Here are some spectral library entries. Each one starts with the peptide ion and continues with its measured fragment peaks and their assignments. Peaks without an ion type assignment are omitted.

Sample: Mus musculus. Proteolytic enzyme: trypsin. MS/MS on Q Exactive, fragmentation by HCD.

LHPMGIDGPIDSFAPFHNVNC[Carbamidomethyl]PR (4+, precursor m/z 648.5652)
223.1568   13 a2
251.1518   58 b2
272.1731   31 y2
351.1765   62 internal HNV
448.7134   38 y7 2+
536.2673   13 b5
546.2525   19 y4
570.7736   51 y9 2+
606.2894   20 y10 2+
645.3107   31 y5
759.3525   66 y6
821.4016   100 b8
896.4194   31 y7
1140.5398   49 y9
Probability correct: 99%

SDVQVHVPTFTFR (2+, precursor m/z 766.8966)
120.0812   48 immonium F
158.0923   6 y1-NH3
171.1130   8 internal PT-CO
175.0717   6 a2
175.1190   34 y1
181.0968   7 internal PT-H2O
199.1083   7 internal PT
200.1397   14 internal VQ-CO
203.0667   25 b2
209.1396   39 internal VH-CO
228.1342   56 internal VQ
237.1348   46 internal VH
249.1230   8 internal TF
274.1406   10 a3
302.1340   43 b3
305.1620   8 y2-NH3
322.1880   7 y2
327.2021   5 internal VQV
328.1664   6 internal PTF-H2O
336.2032   14 internal VHV
343.1595   8 internal DVQ
346.1776   5 internal PTF
365.1936   8 internal QVH
412.1820   8 b4-H2O
423.2311   11 y3
430.1925   47 b4
447.2255   8 internal PTFT
464.2608   11 internal VQVH
494.2632   7 y8-NH3 2+
501.2682   5 a5
502.7676   9 y8 2+
511.2548   5 b5-H2O
512.2396   8 b5-NH3
529.2616   26 b5
638.3275   24 a6
648.3108   11 b6-H2O
649.2962   8 b6-NH3
666.3160   38 b6
671.3438   5 y5
750.3925   6 y6-H2O
751.3793   13 y6-NH3
867.4716   55 y7
1004.5303   100 y8
1103.6012   31 y9
1231.6523   12 y10
Probability correct: 99%